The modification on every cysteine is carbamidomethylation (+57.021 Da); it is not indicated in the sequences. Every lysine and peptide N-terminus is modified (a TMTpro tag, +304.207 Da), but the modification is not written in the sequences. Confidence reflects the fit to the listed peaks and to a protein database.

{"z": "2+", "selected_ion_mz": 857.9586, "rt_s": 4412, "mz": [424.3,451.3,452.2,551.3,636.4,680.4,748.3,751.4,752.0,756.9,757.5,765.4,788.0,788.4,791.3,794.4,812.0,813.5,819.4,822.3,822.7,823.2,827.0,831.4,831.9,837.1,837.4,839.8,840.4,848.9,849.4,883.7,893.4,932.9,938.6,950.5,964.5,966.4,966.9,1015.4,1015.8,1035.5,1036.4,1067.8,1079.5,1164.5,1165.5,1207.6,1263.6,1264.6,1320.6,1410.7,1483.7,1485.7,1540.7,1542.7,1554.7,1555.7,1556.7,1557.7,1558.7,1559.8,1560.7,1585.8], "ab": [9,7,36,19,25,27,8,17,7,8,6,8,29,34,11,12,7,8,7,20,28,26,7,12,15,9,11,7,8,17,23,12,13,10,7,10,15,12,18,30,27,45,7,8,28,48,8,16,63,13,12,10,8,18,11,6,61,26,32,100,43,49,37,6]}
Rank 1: FVEAAQEQLGYR [0.99]
PTMs: only the fixed ones
Matched intensity: 38%
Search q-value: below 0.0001
Protein match: long-chain-fatty-acyl-CoA reductase (KY5_8106c, A0A291QNK7)
Species: Streptomyces formicae
Ion assignments:
424.3,a(1)
452.2,b(1)
551.3,b(2)
636.4,y(5)
680.4,b(3)
748.3,y(6)-NH3
751.4,b(4)
765.4,y(6)
794.4,a(5)
822.3,b(5)
848.9,precursor-H2O++
893.4,y(7)
950.5,b(6)
964.5,y(8)
1035.5,y(9)
1036.4,y(9) iso1
1079.5,b(7)
1164.5,y(10)
1165.5,y(10) iso1
1207.6,b(8)
1263.6,y(11)
1264.6,y(11) iso1
1320.6,b(9)
1540.7,b(11)

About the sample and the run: Species: Streptomyces formicae. Experimental condition: material: whole-cell biomass; medium: SFM agar; time: 5 days growth. The proteins had been digested by trypsin. MS/MS on Orbitrap Eclipse, fragmentation by CID. Expect fragment mass errors of up to 0.5 m/z.